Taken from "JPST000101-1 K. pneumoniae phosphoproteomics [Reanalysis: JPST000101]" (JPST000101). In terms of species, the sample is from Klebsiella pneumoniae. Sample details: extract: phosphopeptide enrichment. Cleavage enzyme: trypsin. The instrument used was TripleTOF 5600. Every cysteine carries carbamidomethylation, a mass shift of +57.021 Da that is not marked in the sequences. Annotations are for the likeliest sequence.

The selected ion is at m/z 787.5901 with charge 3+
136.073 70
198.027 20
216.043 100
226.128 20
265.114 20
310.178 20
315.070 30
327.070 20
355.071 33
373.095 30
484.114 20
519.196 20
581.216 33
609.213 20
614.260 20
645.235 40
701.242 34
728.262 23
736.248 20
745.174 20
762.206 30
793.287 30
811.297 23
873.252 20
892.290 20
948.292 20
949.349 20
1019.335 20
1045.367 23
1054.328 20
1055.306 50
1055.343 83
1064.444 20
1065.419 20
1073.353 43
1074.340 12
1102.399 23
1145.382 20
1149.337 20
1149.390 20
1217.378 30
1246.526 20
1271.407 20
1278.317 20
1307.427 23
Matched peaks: imm(Y) = 136.073, imm(Y(ph)) = 216.043, y2 = 310.178, y5-18 = 793.287, y5 = 811.297, y6 = 1054.328, b8-18 = 1055.343, b8 = 1073.353, y15(2+) = 1145.382, y7 = 1217.378, y8-17 = 1271.407, b10 = 1307.427
Top hit: ASNKY(+79.97)GEY(+79.97)AYY(+79.97)EY(+79.97)EYK, probability 0.45 / ASNKY(+79.97)GEY(+79.97)AYY(+79.97)EYEY(+79.97)K, probability 0.10
Localization is not certain.
Measured neutral mass: 2359.748 Da